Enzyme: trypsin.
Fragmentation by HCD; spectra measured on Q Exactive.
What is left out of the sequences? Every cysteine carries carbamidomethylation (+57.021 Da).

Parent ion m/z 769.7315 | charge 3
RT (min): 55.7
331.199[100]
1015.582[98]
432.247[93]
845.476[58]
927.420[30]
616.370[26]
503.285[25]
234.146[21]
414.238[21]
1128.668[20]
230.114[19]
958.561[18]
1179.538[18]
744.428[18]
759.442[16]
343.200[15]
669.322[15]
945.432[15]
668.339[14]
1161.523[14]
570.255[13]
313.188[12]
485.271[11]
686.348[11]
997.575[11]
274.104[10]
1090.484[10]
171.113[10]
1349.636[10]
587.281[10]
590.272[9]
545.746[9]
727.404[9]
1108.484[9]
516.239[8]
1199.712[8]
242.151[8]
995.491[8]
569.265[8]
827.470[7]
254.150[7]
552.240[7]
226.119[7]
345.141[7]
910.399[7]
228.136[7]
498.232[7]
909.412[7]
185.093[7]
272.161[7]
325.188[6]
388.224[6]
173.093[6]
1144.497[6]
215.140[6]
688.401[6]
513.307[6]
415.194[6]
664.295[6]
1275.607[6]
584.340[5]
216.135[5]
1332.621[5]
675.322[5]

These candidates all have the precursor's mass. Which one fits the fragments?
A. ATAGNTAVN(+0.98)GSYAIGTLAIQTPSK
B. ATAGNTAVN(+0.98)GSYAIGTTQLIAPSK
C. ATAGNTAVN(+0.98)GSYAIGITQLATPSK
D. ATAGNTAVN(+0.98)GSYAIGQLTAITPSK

C.

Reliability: strong, 90%
Marked peaks: 234.146 y2 +SK; 331.199 y3 +P; 432.247 y4 +T; 503.285 y5 +A; 616.370 y6 +L; 744.428 y7 +Q; 845.476 y8 +T; 958.561 y9 +I; 1015.582 y10 +G; 1128.668 y11 +I; 1199.712 y12 +A; 173.093 b2 +AT; 415.194 b5 +AGN; 516.239 b6 +T; 587.281 b7 +A; 686.348 b8 +V; 945.432 b11 +N(+0.98)GS; 1179.538 b13 +YA; 1349.636 b15 +IG; 313.188 y3-H2O; 414.238 y4-H2O; 485.271 y5-H2O; 727.404 y7-NH3; 827.470 y8-H2O; 997.575 y10-H2O; 226.119 b3-H2O; 498.232 b6-H2O; 569.265 b7-H2O; 570.255 b7-NH3; 668.339 b8-H2O; 669.322 b8-NH3; 927.420 b11-H2O; 1090.484 b12-H2O; 1161.523 b13-H2O; 1332.621 b15-NH3; 216.135 a3; 171.113 internal-AV; 185.093 internal-PS; 215.140 internal-IT; 230.114 internal-TQ; 242.151 internal-QL; 254.150 internal-TAV-H2O; 272.161 internal-TAV; 325.188 internal-ITQ-H2O; 343.200 internal-ITQ